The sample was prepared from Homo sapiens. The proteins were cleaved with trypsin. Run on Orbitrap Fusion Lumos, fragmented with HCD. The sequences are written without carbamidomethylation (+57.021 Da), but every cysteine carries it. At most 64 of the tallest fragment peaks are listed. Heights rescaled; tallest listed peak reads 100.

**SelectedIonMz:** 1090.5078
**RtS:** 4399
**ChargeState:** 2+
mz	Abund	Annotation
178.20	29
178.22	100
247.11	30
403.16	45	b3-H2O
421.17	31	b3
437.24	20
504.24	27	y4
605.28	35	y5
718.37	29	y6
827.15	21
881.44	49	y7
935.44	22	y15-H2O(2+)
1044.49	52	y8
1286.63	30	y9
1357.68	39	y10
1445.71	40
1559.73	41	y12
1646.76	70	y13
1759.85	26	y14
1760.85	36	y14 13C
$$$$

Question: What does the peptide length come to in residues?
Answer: 17 residues in total.

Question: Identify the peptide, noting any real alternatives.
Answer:
1. EYQLSDSAK(+114.04)YYLTDVDR [very high, 99%]

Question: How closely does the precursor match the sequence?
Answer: Calculation gives m/z 1090.5107, hence an error of -2.7 ppm.

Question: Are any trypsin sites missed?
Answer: None were missed.

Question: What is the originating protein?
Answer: Guanine nucleotide-binding protein subunit alpha-11 (GNA11, P29992), residues 150 to 166.

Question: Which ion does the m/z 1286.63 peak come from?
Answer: The peak at m/z 1286.63 is y9: the last 9 residues (KYYLTDVDR), charge 1+.